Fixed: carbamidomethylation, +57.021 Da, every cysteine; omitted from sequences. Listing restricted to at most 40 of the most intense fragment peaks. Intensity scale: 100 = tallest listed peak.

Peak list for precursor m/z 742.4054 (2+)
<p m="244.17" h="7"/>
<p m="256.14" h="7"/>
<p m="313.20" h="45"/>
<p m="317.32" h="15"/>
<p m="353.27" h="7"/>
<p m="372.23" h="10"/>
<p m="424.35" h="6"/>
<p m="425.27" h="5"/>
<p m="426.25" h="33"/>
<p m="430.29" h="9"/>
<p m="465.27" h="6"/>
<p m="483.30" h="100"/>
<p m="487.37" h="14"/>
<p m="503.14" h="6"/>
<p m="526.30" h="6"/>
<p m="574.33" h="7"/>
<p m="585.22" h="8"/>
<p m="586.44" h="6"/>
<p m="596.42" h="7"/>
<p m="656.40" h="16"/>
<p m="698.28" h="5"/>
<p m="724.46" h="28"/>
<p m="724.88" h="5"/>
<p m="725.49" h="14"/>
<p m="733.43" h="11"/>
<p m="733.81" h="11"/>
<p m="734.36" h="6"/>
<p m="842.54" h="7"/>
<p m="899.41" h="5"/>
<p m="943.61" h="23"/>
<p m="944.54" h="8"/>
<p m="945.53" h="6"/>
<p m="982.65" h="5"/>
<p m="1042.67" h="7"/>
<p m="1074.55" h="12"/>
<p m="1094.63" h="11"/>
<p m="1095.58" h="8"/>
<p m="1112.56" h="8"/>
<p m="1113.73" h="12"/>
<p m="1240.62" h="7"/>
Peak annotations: y2 244.17 | b3-18 353.27 | y3 372.23 | b4-18 424.35 | y5 585.22 | y6 656.40 | parent-18^2 733.43 | y8 842.54 | b9 899.41 | y9 943.61 | y9 isotope 944.54 | y10 1042.67 | b11-18 1094.63 | b11 1112.56 | y11 1113.73 | b12 1240.62
ID: EQLAVTSVANVQPK
Confidence in the match: confident
Competing matches: nothing close
Formula: C64H110N18O22
Theoretical neutral mass: 1482.8042 Da
Mass error: -5.4 ppm
Bond coverage: 8 of 13
Taxon: Prymnesium parvum
Residues the ladder does not order: E1-L3, S7-V8, N10-V11, P13-K14

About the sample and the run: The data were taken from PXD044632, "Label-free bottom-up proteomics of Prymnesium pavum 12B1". Species of origin: Prymnesium parvum. Recorded for this sample: strain: 12B1; material: lyophilized cell pellet; extract: tryptic peptides (urea/SDS lysate). The peptides come from proteins digested with trypsin. Data were collected with CID fragmentation on Orbitrap Fusion. Fragments were measured at unit resolution, so match them within 0.5 m/z.